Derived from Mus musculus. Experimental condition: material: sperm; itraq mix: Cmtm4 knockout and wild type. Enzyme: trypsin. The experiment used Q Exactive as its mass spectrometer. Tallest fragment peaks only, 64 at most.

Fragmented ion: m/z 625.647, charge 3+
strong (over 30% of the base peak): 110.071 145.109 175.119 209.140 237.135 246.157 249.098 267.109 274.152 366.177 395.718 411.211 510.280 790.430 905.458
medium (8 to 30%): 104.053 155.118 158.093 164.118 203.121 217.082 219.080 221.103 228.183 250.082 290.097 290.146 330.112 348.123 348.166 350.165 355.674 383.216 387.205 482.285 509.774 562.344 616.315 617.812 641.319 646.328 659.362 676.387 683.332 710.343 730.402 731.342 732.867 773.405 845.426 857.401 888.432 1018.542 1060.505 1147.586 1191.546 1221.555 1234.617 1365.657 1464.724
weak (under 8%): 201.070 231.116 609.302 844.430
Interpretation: [iTRAQ4plex]-EHVMSEIDNNK[iTRAQ4plex]DR
Match probability: 0.99
Modifications: an iTRAQ 4-plex tag on the N-terminus and an iTRAQ 4-plex tag on K11
Formula: C71[13C]6H127N23[15N]2O27S
Backbone bonds with an ion: 12 of 12
Protein: Nucleobindin-2 (Nucb2, P81117)
Protein positions: 299-311
Taxon: Mus musculus
Measured neutral mass: 1873.919 Da
Residues whose order the peaks leave open: none
Annotated peaks: 104.05 (imm M); 110.07 (imm H); 145.11 (tag ion); 158.09 (y_1-NH3); 175.12 (y_1); 201.07 (internal-MS-H2O); 203.12 (internal-VM-CO); 209.14 (internal-HV-CO); 217.08 (internal-SE); 219.08 (internal-MS); 231.12 (internal-VM); 237.14 (internal-HV); 246.16 (a_1); 274.15 (b_1); 290.15 (y_2); 330.11 (internal-MSE-H2O); 348.12 (internal-MSE); 355.67 (b_5-H2O^2+); 383.22 (a_2); 387.21 (y_5-NH3^2+); 395.72 (y_5^2+); 411.21 (b_2); 482.29 (a_3); 509.77 (y_7^2+); 510.28 (b_3); 562.34 (y_3); 609.30 (y_9-NH3^2+); 616.32 (internal-DNNK[iTRAQ4plex]); 617.81 (y_9^2+); 641.32 (b_4); 659.36 (y_4-NH3); 676.39 (y_4); 683.33 (y_10^2+); 710.34 (b_5-H2O); 732.87 (y_11^2+); 773.41 (y_5-NH3); 790.43 (y_5); 857.40 (b_6); 888.43 (y_6-NH3); 905.46 (y_6); 1018.54 (y_7); 1147.59 (y_8); 1234.62 (y_9); 1365.66 (y_10); 1464.72 (y_11)